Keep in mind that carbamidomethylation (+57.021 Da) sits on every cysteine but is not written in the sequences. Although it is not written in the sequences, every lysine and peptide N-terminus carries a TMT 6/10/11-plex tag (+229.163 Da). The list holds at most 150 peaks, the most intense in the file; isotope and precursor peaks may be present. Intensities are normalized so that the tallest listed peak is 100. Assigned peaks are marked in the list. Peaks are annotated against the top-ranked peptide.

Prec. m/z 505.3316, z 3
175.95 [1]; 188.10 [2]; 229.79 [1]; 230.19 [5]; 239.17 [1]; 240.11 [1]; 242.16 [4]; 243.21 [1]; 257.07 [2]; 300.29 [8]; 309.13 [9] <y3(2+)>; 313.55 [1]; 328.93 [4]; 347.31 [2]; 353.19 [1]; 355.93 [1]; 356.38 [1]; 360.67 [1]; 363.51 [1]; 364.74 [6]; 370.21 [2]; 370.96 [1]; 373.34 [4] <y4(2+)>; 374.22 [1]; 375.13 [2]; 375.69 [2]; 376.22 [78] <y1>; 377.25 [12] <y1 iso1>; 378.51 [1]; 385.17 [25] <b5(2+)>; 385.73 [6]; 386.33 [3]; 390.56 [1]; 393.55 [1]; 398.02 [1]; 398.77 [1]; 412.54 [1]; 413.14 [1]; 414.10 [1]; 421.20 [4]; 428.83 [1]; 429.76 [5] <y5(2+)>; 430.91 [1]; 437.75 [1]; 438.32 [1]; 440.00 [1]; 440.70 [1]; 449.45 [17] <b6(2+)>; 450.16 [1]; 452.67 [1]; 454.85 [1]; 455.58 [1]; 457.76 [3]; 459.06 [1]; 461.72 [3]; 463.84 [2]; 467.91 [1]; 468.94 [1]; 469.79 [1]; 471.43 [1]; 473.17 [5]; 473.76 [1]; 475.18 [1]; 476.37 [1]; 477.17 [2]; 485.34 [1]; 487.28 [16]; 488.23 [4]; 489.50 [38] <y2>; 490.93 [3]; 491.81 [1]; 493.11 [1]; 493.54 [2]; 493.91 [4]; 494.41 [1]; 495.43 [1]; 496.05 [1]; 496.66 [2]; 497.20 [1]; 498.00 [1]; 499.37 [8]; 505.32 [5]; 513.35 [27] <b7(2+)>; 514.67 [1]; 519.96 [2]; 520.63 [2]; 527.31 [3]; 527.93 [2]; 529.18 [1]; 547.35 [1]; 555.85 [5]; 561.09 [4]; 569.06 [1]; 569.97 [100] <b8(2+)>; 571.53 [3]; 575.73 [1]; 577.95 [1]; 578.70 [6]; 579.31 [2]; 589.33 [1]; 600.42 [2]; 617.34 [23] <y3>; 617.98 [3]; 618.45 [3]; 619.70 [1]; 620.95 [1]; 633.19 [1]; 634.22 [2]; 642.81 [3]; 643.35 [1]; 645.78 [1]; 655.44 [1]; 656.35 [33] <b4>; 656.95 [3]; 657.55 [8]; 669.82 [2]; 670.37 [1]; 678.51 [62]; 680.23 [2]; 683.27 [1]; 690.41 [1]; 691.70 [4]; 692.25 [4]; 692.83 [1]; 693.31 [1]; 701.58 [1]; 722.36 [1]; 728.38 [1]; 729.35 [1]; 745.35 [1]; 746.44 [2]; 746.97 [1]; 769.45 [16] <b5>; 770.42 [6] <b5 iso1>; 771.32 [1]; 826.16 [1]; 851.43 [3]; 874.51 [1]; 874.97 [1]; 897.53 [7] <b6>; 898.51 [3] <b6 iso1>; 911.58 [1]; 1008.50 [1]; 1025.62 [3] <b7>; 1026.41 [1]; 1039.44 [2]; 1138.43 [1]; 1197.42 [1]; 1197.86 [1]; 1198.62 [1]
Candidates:
* IEALIQQLK, secure
Formula: C64[13C]8H126N14[15N]2O18 | Monoisotopic mass: 1512.9645 Da | Error: +5.6 ppm | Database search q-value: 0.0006 | From protein: Cell division protein ZapD (zapD, Q8X988) | Organism: Escherichia coli | Observed mass: 1512.973 Da

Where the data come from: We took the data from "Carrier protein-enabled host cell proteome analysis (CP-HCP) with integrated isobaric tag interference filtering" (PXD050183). The sample was sourced from Escherichia coli. The sample: strain: DH5-alpha; material: cell lysate digest; medium: LB broth. The sample was digested using trypsin. These are CID spectra acquired on Orbitrap Fusion. Fragments were measured at unit resolution, so match them within 0.5 m/z.